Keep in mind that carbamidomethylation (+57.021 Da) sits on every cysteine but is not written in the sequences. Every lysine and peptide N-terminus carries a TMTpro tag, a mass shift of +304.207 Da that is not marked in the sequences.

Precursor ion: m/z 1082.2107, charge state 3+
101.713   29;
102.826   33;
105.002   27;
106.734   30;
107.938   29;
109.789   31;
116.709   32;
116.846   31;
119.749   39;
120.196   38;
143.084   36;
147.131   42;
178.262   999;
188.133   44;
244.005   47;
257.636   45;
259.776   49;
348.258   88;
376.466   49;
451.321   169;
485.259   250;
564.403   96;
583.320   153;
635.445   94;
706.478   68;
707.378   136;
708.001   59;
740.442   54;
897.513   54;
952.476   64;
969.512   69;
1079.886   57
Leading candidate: GHGALNDLTFTEEVDMEEMDAALK
How sure: fairly confident
Formula: C127[13C]14H224N30[15N]4O48S2 | Mass error: +5.5 ppm | Backbone bonds with an ion: 7 of 23
Annotation: 451.321 [y1 +K] | 564.403 [y2 +L] | 635.445 [y3 +A] | 706.478 [y4 +A] | 740.442 [b5] | 969.512 [b7 +ND] | 485.259 [b7^2+] | 952.476 [b15^2+] | 583.320 [b9-18^2+] | 707.378 [b11-18^2+]

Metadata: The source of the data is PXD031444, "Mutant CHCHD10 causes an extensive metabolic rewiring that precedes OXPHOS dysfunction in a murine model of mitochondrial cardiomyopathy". The sample was obtained from Mus musculus. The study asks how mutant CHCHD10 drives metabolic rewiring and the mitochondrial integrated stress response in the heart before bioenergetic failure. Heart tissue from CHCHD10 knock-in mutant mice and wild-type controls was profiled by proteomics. Digestion: trypsin. How were the spectra acquired? On Orbitrap Fusion Lumos, using HCD.